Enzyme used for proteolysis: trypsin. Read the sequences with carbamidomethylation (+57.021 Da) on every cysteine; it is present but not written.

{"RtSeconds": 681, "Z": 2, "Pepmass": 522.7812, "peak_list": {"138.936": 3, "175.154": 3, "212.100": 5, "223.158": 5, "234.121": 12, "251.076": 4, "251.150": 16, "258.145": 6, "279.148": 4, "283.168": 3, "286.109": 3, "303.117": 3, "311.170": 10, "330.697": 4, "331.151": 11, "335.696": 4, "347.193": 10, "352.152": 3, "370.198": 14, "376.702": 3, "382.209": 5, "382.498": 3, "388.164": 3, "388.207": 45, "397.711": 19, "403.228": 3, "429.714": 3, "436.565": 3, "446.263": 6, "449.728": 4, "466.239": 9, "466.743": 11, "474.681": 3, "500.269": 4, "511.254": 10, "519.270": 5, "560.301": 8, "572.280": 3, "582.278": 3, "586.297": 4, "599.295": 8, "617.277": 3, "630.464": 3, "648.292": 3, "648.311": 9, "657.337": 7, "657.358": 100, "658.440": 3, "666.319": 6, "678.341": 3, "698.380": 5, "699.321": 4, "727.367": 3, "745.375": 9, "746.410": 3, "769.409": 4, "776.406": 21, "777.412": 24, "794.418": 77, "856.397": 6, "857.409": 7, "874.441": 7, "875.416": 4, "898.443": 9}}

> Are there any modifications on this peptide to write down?
None.

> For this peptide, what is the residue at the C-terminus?
Lysine, written K.

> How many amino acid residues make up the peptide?
It has 9 residues.

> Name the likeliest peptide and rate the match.
#1 IHHPNVAEK (secure)

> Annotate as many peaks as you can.
- 223.16: a2
- 251.15: b2
- 258.15: y2-H2O
- 311.17: internal PNV
- 347.19: y3
- 370.20: b3-H2O
- 376.70: b7-NH3++
- 382.21: internal PNVA
- 388.21: b3
- 397.71: y7++
- 446.26: y4
- 449.73: b8++
- 466.24: y8++
- 560.30: y5
- 582.28: b5-NH3
- 599.30: b5
- 657.36: y6
- 698.38: b6
- 769.41: b7
- 776.41: y7-H2O
- 794.42: y7
- 898.44: b8